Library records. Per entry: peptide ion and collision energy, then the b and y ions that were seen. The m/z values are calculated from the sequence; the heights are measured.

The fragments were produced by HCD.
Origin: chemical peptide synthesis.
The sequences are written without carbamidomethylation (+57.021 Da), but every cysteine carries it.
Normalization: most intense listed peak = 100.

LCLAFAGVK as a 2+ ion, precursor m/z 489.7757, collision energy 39
147.113 100 y1
246.181 12 y2
261.158 18 y5(2+)
274.122 61 b2
303.203 37 y3
374.240 46 y4
521.308 44 y5
592.345 68 y6
705.429 65 y7
865.460 26 y8

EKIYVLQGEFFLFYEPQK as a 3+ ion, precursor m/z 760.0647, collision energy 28
147.113 17 y1
372.224 65 y3
462.745 4 y7(2+)
501.267 19 y4
604.322 4 b10(2+)
633.361 16 b5
664.330 58 y5
677.856 4 b11(2+)
746.445 6 b6
811.398 100 y6
874.503 24 b7
924.483 54 y7
931.525 6 b8
1060.567 23 b9
1071.551 25 y8
1207.636 18 b10
1218.619 7 y9
1354.704 15 b11

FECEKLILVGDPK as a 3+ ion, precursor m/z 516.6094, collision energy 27
147.113 5 y1
244.166 100 y2
277.118 16 b2
314.687 1 y6(2+)
359.193 1 y3
371.229 1 y7(2+)
404.189 2 b6(2+)
416.214 10 y4
437.149 1 b3
460.731 6 b7(2+)
515.282 21 y5
517.273 8 b8(2+)
566.192 3 b4
566.807 2 b9(2+)
628.366 23 y6
636.355 30 y11(2+)
652.831 4 b11(2+)
694.286 5 b5
700.876 11 y12(2+)
741.451 4 y7
807.371 21 b6
854.535 1 y8
920.455 23 b7
1033.539 16 b8

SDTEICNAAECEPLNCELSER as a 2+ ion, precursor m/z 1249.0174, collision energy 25
175.119 7 y1
391.194 24 y3
433.157 21 b4
504.278 8 y4
546.241 15 b5
633.320 13 y5
706.271 7 b6
793.351 24 y6
820.314 5 b7
891.351 29 b8
907.394 22 y7
962.388 18 b9
976.401 16 y16(2+)
1032.943 21 y17(2+)
1091.431 19 b10
1117.531 100 y9
1246.573 27 y10
1380.504 15 b12
1406.604 40 y11
1535.646 35 y12
1606.684 42 y13
1677.721 7 y14
1791.764 14 y15
1951.794 18 y16

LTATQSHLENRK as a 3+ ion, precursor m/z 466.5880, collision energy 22
215.139 16 b2
286.176 1 b3
303.214 1 y2
387.224 1 b4
398.725 1 y6(2+)
417.257 1 y3
442.241 1 y7(2+)
506.270 2 y8(2+)
546.299 1 y4
556.794 12 y9(2+)
592.313 100 y10(2+)
626.326 1 b11(2+)
642.836 48 y11(2+)
659.383 1 y5
796.442 1 y6
883.474 1 y7